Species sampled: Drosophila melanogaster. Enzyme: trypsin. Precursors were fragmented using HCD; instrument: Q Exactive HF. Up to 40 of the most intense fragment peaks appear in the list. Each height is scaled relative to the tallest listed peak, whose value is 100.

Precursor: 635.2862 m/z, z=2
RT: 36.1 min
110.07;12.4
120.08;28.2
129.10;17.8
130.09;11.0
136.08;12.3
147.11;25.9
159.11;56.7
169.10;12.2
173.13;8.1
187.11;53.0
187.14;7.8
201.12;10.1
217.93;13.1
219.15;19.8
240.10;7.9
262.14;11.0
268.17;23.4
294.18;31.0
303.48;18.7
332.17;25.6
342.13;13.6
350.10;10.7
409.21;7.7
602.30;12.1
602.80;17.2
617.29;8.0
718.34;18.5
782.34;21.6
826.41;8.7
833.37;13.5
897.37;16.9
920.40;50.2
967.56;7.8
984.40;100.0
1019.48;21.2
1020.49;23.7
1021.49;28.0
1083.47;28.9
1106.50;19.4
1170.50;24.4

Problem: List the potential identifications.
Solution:
1) VSVSDM[Oxidation]PEDFK, 99%

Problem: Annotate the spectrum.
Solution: 147.11: y1 +K | 294.18: y2 +F | 409.21: y3 +D | 782.34: y6 +M[Oxidation]PE | 897.37: y7 +D | 984.40: y8 +S | 1083.47: y9 +V | 1170.50: y10 +S | 187.11: b2 +VS | 129.10: y1-H2O | 130.09: y1-NH3 | 617.29: y5-H2O | 718.34: y6-CH4SO | 833.37: y7-CH4SO | 920.40: y8-CH4SO | 1019.48: y9-CH4SO | 1106.50: y10-CH4SO | 169.10: b2-H2O | 268.17: b3-H2O | 159.11: a2 | 342.13: internal-PED | 350.10: internal-SDM[Oxidation] | 120.08: immonium F | 1020.49: y9-CH4SO 13C | 1021.49: y9-CH4SO 13C2

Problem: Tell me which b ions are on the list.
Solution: b2.

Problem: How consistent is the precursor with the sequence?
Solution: The m/z should be 635.2870 in theory, so the error is -1.3 ppm.